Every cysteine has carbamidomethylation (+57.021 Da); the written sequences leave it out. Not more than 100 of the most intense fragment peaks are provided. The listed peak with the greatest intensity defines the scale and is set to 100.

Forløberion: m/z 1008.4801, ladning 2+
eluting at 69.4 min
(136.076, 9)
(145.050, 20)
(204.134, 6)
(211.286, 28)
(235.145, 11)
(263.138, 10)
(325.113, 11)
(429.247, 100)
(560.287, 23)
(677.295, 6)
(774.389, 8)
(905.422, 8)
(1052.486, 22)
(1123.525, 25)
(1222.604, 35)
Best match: VYETDSVVAFMDVMPQGK
Chance of being right: 0.99
Monoisotopic mass: 2014.9380 Da
Precursor error: +3.8 ppm
Intensity explained: 80%
Bonds covered: 9 of 17
Species: Brucella abortus
Observed mass: 2014.946 Da
Annotated peaks: Y immonium (136.076); y2 (204.134); a2 (235.145); b2 (263.138); y4 (429.247); y5 (560.287); y7 (774.389); y8 (905.422); y9 (1052.486); y10 (1123.525); y11 (1222.604)

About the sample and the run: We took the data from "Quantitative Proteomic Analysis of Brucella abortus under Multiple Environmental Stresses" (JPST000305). Sampled organism(s): Brucella abortus. The proteins had been digested by trypsin. The experiment used Q Exactive as its mass spectrometer.